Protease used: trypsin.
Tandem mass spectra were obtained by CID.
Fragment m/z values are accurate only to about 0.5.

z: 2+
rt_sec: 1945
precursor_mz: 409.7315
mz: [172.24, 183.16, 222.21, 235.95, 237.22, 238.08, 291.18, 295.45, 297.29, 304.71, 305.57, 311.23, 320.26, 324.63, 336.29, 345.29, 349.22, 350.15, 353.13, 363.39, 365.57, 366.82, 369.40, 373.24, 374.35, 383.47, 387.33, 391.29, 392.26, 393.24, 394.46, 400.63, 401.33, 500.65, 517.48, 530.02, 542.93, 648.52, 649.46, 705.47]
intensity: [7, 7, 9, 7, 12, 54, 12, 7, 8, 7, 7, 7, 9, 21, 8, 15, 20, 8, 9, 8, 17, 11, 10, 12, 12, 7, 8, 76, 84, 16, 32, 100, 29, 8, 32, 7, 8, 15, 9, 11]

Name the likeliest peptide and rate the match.
LGMTAGIR
Confidence: good, 95%
Runners-up: none

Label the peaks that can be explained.
y3 345.29
y5 517.48
y6 648.52
y7 705.47
prec-H2O²⁺ 400.63

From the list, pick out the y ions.
y3, y5, y6 and y7.